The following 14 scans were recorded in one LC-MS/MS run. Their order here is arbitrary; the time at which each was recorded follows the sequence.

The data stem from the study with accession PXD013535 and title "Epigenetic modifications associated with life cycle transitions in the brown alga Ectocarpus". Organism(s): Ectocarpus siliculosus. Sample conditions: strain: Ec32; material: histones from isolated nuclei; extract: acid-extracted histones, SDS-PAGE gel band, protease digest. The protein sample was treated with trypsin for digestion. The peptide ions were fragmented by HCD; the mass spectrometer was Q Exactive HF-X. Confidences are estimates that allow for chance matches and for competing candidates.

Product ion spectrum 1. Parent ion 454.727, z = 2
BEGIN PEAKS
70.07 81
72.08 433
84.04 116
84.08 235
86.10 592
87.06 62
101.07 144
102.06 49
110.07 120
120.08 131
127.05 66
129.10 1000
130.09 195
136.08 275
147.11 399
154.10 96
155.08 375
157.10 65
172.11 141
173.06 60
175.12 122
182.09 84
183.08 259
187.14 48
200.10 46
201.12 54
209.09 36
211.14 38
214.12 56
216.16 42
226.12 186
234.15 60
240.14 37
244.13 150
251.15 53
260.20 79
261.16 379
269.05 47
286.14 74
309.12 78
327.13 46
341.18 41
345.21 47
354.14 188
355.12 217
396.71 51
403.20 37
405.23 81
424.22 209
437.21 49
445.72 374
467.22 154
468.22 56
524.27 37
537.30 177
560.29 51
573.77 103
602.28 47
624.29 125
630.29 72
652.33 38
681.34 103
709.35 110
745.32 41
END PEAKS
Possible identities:
  QAGDLYNK - very strong
Annotated peaks:
84.04	Imm-Q-NH3
84.08	Imm-K-NH3
86.10	Imm-L/I
87.06	Imm-N
101.07	a1+
129.10	y1-H2O+
130.09	y1-NH3+
136.08	Imm-Y
147.11	y1+
172.11	a2+
173.06	internal GD
182.09	b2-H2O+
183.08	b2-NH3+
200.10	b2+
244.13	y2-NH3+
261.16	y2+
286.14	internal GDL
354.14	b4-H2O+
355.12	b4-NH3+
424.22	y3+
445.72	prec-H2O++
467.22	b5-H2O+
537.30	y4+
630.29	b6-H2O+
652.33	y5+
709.35	y6+
745.32	b7-NH3+
RT (min): 23.7

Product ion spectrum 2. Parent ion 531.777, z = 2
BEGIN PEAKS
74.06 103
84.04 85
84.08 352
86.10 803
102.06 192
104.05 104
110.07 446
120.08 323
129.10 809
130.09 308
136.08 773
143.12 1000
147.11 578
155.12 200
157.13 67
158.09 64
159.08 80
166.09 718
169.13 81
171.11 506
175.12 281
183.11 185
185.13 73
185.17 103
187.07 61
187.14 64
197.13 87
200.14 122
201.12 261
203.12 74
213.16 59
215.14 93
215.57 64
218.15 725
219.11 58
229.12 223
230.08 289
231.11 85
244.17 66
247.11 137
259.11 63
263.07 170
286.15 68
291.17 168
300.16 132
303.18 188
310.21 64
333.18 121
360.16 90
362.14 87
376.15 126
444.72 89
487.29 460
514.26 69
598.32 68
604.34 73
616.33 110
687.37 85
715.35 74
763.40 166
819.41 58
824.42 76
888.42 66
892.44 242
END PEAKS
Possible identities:
  AVEFEPVGSK - very strong
Annotated peaks:
84.04	Imm-E-H2O
84.08	Imm-K-NH3
102.06	Imm-E
120.08	Imm-F
129.10	y1-H2O+
130.09	y1-NH3+
143.12	a2+
147.11	y1+
171.11	b2+
291.17	y3+
300.16	b3+
487.29	y5+
598.32	y6-H2O+
616.33	y6+
763.40	y7+
892.44	y8+
RT (min): 41.9

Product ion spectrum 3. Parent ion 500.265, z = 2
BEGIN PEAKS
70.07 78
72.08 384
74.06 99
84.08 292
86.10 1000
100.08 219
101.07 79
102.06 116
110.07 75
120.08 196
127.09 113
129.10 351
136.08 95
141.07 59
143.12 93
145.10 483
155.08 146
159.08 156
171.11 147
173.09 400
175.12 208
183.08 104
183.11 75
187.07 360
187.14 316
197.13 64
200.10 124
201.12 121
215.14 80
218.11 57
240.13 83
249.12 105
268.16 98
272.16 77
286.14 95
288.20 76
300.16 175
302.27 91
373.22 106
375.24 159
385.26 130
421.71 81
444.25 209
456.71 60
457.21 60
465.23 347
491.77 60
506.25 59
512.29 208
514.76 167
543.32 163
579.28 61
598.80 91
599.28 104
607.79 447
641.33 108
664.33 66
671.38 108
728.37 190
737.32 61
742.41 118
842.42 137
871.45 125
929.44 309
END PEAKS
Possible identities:
  (+42.01)-SAQQVAPTR - very strong
Annotated peaks:
70.07	Imm-P
72.08	Imm-V
74.06	Imm-T
101.07	Imm-Q
102.06	a1+
173.09	a2+
175.12	y1+
183.08	b2-H2O+
272.16	y5++
373.22	y3+
444.25	y4+
457.21	b4+
543.32	y5+
671.38	y6+
Probable co-eluting peptide: ATLGEVSNSEHSLR, 3+, precursor 500.59. Ions: y2+ 288.20, y3+ 375.24, y4+ 512.29, y5+ 641.33, y6+ 728.37, y8+ 929.44
RT (min): 33.2

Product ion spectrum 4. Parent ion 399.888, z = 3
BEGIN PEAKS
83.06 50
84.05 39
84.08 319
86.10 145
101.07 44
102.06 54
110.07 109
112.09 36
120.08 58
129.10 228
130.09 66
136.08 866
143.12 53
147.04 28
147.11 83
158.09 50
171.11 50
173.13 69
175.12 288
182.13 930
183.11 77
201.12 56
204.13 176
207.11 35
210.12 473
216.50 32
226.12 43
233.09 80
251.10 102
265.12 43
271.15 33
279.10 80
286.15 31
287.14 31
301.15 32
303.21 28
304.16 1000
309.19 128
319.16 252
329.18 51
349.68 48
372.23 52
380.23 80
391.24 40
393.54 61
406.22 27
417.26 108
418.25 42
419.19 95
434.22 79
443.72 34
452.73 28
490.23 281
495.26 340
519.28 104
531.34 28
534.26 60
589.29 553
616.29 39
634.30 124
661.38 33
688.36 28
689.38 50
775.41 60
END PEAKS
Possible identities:
  RNYVGVHPQK - strong
Annotated peaks:
84.05	Imm-Q-NH3
84.08	Imm-K-NH3
101.07	Imm-Q
110.07	Imm-H
112.09	Imm-R-NH3
129.10	y1-H2O+
130.09	y1-NH3+
136.08	Imm-Y
147.11	y1+
271.15	b2+
372.23	y3+
406.22	a3+
434.22	b3+
661.38	a6+
689.38	b6+
RT (min): 20.3

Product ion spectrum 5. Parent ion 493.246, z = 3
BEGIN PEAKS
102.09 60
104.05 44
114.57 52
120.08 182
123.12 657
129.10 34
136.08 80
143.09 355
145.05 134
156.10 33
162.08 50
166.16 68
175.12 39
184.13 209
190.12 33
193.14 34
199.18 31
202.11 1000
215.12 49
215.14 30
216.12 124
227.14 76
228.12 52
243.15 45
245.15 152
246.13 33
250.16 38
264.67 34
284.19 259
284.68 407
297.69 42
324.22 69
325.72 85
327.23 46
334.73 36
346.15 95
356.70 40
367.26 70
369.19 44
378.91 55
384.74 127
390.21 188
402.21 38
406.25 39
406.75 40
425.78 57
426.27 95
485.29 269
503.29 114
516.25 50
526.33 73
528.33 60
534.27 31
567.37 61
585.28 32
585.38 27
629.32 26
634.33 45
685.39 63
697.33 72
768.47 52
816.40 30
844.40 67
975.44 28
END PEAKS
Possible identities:
  REFTYFMLGASR - very strong
Annotated peaks:
104.05	Imm-M
120.08	Imm-F
136.08	Imm-Y
175.12	y1+
243.15	y5-H2O++
390.21	y4+
485.29	y5-H2O+
503.29	y5+
534.27	b4+
634.33	y6+
697.33	b5+
816.40	a6+
844.40	b6+
975.44	b7+
RT (min): 61.0

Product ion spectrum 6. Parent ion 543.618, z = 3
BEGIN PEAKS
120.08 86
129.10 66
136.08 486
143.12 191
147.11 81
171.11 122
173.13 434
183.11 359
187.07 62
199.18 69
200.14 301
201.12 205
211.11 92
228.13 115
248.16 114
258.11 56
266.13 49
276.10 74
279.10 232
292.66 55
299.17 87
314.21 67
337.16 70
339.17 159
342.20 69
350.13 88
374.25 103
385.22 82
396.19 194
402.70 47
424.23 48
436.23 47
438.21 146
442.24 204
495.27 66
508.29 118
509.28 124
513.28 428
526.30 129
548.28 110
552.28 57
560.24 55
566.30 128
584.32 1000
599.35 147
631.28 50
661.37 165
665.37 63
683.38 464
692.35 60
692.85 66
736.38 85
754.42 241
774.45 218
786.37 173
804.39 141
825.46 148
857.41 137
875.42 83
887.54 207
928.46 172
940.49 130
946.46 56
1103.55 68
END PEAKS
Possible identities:
  QVQGLYDAAVAAGHTK - very strong
Annotated peaks:
129.10	y1-H2O+
136.08	Imm-Y
143.12	internal GL-CO
147.11	y1+
171.11	internal GL
187.07	internal DA
200.14	a2+
211.11	b2-NH3+
228.13	b2+
248.16	y2+
258.11	internal DAA
266.13	internal AGH
279.10	internal YD
292.66	y6++
299.17	internal QGL
337.16	internal AAGH
339.17	b3-NH3+
342.20	y7++
350.13	internal YDA
385.22	y3+
396.19	b4-NH3+
424.23	y4-H2O+
442.24	y4+
495.27	y5-H2O+
508.29	b5-H2O+
513.28	y5+
526.30	b5+
552.28	y11++
566.30	y6-H2O+
584.32	y6+
665.37	y7-H2O+
683.38	y7+
692.85	y14-NH3++
754.42	y8+
786.37	b7-H2O+
804.39	b7+
825.46	y9+
857.41	b8-H2O+
875.42	b8+
928.46	b9-H2O+
940.49	y10+
946.46	b9+
1103.55	y11+
Probable co-eluting peptide: SIILITHYK, 2+, precursor 544.33. Ions: b2+ 201.12, b3+ 314.21, y4+ 548.28, y5+ 661.37, y6+ 774.45, y7+ 887.54
RT (min): 45.1

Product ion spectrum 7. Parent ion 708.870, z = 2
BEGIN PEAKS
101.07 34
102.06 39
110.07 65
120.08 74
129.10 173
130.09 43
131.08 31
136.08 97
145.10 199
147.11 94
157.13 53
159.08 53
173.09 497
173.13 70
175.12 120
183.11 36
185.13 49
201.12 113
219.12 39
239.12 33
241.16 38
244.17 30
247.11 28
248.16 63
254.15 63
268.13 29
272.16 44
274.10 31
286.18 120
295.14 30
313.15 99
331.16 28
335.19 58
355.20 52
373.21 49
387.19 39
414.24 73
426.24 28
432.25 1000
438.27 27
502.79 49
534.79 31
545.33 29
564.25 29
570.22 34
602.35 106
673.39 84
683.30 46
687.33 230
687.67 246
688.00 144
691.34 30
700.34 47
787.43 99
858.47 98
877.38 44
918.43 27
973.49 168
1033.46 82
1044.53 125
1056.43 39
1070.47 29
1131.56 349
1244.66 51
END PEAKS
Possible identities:
  TAISADANAGIPSTK - very strong
Annotated peaks:
129.10	y1-H2O+
130.09	y1-NH3+
131.08	internal SA-CO
145.10	a2+
147.11	y1+
157.13	internal AI-CO
159.08	internal SA
173.09	b2+
173.13	internal IS-CO
183.11	internal IS-H2O
185.13	internal AI
201.12	internal IS
248.16	y2+
254.15	internal AIS-H2O
272.16	internal AIS
274.10	internal SAD
286.18	b3+
335.19	y3+
355.20	b4-H2O+
373.21	b4+
387.19	internal ISAD
414.24	y4-H2O+
426.24	b5-H2O+
432.25	y4+
545.33	y5+
602.35	y6+
673.39	y7+
787.43	y8+
858.47	y9+
973.49	y10+
1044.53	y11+
1131.56	y12+
1244.66	y13+
RT (min): 41.9

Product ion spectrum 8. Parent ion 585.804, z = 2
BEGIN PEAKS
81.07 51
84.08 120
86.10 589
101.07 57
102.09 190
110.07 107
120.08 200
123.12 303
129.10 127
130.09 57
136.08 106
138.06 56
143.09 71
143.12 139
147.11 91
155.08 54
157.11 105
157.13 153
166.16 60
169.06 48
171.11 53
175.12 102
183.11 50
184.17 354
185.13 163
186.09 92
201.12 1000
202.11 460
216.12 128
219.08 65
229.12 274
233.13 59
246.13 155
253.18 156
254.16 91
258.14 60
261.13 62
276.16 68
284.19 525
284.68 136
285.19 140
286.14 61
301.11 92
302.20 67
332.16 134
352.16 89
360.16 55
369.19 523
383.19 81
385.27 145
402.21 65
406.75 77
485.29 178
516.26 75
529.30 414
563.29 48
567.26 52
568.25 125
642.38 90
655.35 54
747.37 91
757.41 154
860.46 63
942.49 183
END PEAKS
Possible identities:
  DLGQDLPGVEK - very strong
Annotated peaks:
84.08	Imm-K-NH3
86.10	Imm-L/I
101.07	Imm-Q
129.10	y1-H2O+
130.09	y1-NH3+
147.11	y1+
201.12	a2+
229.12	b2+
258.14	a3+
276.16	y2+
286.14	b3+
301.11	internal GQD
383.19	internal DLPG
529.30	y5+
642.38	y6+
757.41	y7+
942.49	y9+
RT (min): 55.6

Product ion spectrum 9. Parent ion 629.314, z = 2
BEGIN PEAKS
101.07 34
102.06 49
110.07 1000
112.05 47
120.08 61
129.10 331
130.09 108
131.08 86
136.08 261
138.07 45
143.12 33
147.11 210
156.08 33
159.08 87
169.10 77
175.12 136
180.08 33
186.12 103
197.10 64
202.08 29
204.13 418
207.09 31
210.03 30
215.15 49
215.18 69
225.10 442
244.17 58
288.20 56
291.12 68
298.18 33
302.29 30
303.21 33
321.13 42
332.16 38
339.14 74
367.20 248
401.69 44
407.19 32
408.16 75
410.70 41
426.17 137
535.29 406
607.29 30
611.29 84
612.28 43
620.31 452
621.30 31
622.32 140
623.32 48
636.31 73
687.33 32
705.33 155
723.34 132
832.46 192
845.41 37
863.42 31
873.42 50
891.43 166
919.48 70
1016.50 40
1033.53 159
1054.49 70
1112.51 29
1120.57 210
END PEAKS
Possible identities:
  HSNSPLSPAYGK - very strong
Annotated peaks:
110.07	Imm-H
129.10	y1-H2O+
130.09	y1-NH3+
136.08	Imm-Y
147.11	y1+
169.10	internal PA
186.12	y2-H2O+
197.10	a2+
202.08	internal SN
204.13	y2+
207.09	b2-H2O+
225.10	b2+
298.18	internal SPL
321.13	b3-H2O+
332.16	internal PAY
339.14	b3+
367.20	y3+
401.69	b8-H2O++
408.16	b4-H2O+
410.70	b8++
426.17	b4+
535.29	y5+
620.31	prec-H2O++
622.32	y6+
636.31	b6+
705.33	b7-H2O+
723.34	b7+
832.46	y8+
873.42	b9-H2O+
891.43	b9+
919.48	y9+
1016.50	y10-NH3+
1033.53	y10+
1054.49	b10+
1120.57	y11+
RT (min): 27.0

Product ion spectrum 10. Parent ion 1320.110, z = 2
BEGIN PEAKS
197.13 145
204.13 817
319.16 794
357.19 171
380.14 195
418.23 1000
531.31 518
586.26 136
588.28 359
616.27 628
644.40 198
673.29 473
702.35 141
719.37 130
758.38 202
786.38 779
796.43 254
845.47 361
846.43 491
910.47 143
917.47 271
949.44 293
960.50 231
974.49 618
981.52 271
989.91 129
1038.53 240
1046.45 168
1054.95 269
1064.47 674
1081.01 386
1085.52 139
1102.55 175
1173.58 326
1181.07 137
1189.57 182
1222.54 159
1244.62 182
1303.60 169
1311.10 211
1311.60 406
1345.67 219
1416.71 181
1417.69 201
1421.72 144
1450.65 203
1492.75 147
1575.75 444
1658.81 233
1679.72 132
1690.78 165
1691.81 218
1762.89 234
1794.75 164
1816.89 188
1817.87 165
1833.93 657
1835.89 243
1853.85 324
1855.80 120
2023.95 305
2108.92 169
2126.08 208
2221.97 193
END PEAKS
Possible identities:
  YDTVHGIYDGTVENDDSNLIVDGK - very strong
Annotated peaks:
204.13	y2+
319.16	y3+
380.14	b3+
418.23	y4+
531.31	y5+
588.28	a5+
616.27	b5+
644.40	y6+
673.29	b6+
758.38	a7+
786.38	b7+
845.47	y8+
949.44	b8+
960.50	y9+
989.91	b18-NH3++
1046.45	b9-H2O+
1054.95	b19++
1064.47	b9+
1081.01	y20++
1181.07	y22++
1189.57	y11+
1222.54	b11+
1303.60	b12-H2O+
1311.10	prec-H2O++
1311.60	prec-NH3++
1450.65	b13+
1575.75	y15+
1679.72	b15+
1690.78	y16+
1794.75	b16+
1853.85	y17+
2023.95	y19+
2108.92	b19+
2221.97	b20+
RT (min): 64.7

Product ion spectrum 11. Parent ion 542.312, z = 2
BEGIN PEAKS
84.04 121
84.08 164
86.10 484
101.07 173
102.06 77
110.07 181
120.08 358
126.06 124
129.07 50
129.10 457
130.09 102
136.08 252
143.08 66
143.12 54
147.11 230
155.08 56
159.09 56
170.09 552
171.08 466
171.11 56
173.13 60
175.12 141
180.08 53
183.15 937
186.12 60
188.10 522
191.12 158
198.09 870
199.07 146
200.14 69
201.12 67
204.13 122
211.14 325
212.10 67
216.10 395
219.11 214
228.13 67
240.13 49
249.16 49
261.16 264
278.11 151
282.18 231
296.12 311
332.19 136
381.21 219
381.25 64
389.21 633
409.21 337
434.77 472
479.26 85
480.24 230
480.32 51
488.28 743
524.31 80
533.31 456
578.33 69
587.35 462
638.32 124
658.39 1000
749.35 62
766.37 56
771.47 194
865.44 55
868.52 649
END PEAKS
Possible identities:
  QSPIAVVGAGGK - very strong
Annotated peaks:
84.04	Imm-Q-NH3
84.08	Imm-K-NH3
86.10	Imm-L/I
101.07	a1+
129.07	internal GA
129.10	y1-H2O+
130.09	y1-NH3+
147.11	y1+
183.15	internal PI-CO
186.12	y2-H2O+
188.10	a2+
198.09	b2-H2O+
199.07	b2-NH3+
204.13	y2+
211.14	internal PI
216.10	b2+
228.13	internal VGA
261.16	y3+
282.18	internal PIA
296.12	b3-NH3+
332.19	y4+
381.25	internal PIAV
389.21	y5+
409.21	b4-NH3+
434.77	y10++
479.26	b5-H2O+
480.24	b5-NH3+
480.32	internal PIAVV
488.28	y6+
533.31	prec-H2O++
578.33	b6-H2O+
587.35	y7+
658.39	y8+
771.47	y9+
868.52	y10+
RT (min): 40.7

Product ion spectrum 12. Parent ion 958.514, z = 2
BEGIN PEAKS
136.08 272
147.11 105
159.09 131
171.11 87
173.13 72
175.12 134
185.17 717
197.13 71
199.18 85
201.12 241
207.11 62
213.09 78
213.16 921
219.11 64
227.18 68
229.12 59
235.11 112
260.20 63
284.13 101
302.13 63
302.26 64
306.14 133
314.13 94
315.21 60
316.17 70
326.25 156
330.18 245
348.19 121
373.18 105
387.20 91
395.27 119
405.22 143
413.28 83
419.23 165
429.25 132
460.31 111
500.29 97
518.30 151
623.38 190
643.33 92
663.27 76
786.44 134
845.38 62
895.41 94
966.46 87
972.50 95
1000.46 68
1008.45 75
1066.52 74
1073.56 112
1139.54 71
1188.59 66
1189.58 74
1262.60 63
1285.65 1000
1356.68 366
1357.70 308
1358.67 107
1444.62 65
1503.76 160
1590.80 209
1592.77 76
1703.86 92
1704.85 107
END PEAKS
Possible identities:
  VILSFAPDTWYYSLLK - very strong
Annotated peaks:
136.08	Imm-Y
147.11	y1+
159.09	Imm-W
173.13	internal LS-CO
185.17	a2+
199.18	internal IL-CO
201.12	internal LS
207.11	internal SF-CO
213.09	internal PD
213.16	b2+
219.11	internal FA
227.18	internal IL
235.11	internal SF
260.20	y2+
284.13	internal APD
306.14	internal SFA
314.13	internal PDT
316.17	internal FAP
326.25	b3+
330.18	internal LSF-H2O
348.19	internal LSF
395.27	b4-H2O+
413.28	b4+
419.23	internal LSFA
460.31	y4+
623.38	y5+
643.33	y10++
663.27	internal PDTWY
786.44	y6+
1073.56	y8+
1188.59	y9+
1189.58	y9+ M+1
1285.65	y10+
1356.68	y11+
1503.76	y12+
1590.80	y13+
1703.86	y14+
1704.85	y14+ M+1
RT (min): 103.5

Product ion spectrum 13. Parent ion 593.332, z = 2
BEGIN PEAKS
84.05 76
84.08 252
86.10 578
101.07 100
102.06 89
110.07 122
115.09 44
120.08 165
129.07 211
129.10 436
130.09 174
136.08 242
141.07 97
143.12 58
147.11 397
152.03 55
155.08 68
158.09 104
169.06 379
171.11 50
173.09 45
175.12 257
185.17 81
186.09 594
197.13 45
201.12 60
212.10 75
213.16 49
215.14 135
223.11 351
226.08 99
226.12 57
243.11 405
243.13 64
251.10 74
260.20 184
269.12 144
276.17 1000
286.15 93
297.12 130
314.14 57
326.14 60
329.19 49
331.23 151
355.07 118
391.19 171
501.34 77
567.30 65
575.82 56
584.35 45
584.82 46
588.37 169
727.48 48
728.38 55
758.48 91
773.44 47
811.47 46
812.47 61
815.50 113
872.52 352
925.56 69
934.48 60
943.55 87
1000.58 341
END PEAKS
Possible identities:
  GQGAGGGLSGLALK - very strong
Annotated peaks:
84.05	Imm-Q-NH3
84.08	Imm-K-NH3
86.10	Imm-L/I
101.07	Imm-Q
129.07	internal GA
129.10	y1-H2O+
130.09	y1-NH3+
143.12	internal GL-CO
147.11	y1+
158.09	a2+
169.06	b2-NH3+
171.11	internal GL
186.09	b2+
201.12	internal LS
226.08	b3-NH3+
243.11	b3+
260.20	y2+
286.15	a4+
297.12	b4-NH3+
314.14	b4+
331.23	y3+
501.34	y5+
584.82	prec-NH3++
588.37	y6+
758.48	y8+
815.50	y9+
872.52	y10+
925.56	y11-H2O+
943.55	y11+
1000.58	y12+
RT (min): 49.5

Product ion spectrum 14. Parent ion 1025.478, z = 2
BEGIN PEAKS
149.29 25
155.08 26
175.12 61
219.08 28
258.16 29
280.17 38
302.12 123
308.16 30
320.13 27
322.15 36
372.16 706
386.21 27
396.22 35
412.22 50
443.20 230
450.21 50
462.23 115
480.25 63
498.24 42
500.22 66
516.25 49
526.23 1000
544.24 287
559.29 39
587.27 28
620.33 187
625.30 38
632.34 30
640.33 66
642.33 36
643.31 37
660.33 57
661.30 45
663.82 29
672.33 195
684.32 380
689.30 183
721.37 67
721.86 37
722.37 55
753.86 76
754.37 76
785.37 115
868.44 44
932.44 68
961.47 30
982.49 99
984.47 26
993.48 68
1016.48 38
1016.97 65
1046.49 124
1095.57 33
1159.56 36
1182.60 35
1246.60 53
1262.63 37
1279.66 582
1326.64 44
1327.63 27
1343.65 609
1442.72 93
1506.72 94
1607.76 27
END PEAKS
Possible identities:
  (-17.03)-QIM(+15.99)ATYPSLNFTPHQM(+15.99)R - very strong
Annotated peaks:
175.12	y1+
219.08	internal M(+15.99)A
258.16	y2-CH4SO+
302.12	internal M(+15.99)AT-H2O
308.16	b3-CH4SO+
320.13	internal M(+15.99)AT
322.15	y2+
372.16	b3+
386.21	y3-CH4SO+
412.22	internal PSLN
443.20	b4+
450.21	y3+
462.23	internal SLNF
480.25	b5-CH4SO+
516.25	a5+
526.23	b5-H2O+
544.24	b5+
559.29	internal PSLNF
587.27	y4+
620.33	y5-CH4SO+
640.33	y11-CH4SO++
643.31	b6-CH4SO+
660.33	internal PSLNFT
663.82	y11-NH3++
672.33	y11++
684.32	y5+
689.30	b6-H2O+
721.37	y6-CH4SO+
721.86	y12-CH4SO++
722.37	y12-CH4SO++ M+1
753.86	y12++
754.37	y12++ M+1
785.37	y6+
868.44	y7-CH4SO+
932.44	y7+
982.49	y8-CH4SO+
993.48	prec-CH4SO++
1016.48	prec-H2O++
1016.97	prec-NH3++
1046.49	y8+
1095.57	y9-CH4SO+
1159.56	y9+
1182.60	y10-CH4SO+
1246.60	y10+
1279.66	y11-CH4SO+
1343.65	y11+
1442.72	y12-CH4SO+
1506.72	y12+
1607.76	y13+
RT (min): 70.7